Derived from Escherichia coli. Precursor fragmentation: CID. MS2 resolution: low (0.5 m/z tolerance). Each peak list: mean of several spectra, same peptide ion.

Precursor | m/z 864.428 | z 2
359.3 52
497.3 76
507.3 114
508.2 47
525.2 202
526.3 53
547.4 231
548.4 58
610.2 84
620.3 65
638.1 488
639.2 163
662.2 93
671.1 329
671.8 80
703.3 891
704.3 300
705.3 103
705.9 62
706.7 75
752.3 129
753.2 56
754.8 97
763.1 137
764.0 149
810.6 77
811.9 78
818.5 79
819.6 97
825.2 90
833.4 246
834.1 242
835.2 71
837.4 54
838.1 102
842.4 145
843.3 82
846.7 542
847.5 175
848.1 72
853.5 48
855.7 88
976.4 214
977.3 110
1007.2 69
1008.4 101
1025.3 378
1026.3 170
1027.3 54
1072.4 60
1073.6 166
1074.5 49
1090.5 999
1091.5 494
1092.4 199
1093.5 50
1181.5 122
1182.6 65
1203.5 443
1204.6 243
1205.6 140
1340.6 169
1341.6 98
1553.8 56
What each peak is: y11 (1090.5) | y7 (703.3) | y11 iso1 (1091.5) | b6 (638.1) | y12 (1203.5) | b10 (1025.3) | y13++ (671.1) | y7 iso1 (704.3) | y12 iso1 (1204.6) | y5 (547.4) | y10 (976.4) | b5 (525.2) | b10 iso1 (1026.3) | y13 (1340.6) | b6 iso1 (639.2) | b7 (752.3) | b12 (1181.5) | b5-H2O (507.3) | y10 iso1 (977.3) | b10-NH3 (1008.4) | y13 iso1 (1341.6) | a6 (610.2) | a5 (497.3) | b6-H2O (620.3) | b12 iso1 (1182.6) | y11-H2O (1072.4) | y5 iso1 (548.4) | b7 iso1 (753.2) | b16 (1553.8) | b5 iso1 (526.3) | y3 (359.3) | b8 (853.5)
Likeliest peptide: TTNAHINTGDGVGMAIR (confident, 99%)
Modified residues: none | Calculated monoisotopic mass: 1726.8421 Da | Residues whose order the peaks leave open: T1-A4, G9-D10, G11-V12, G13-M14, A15-I16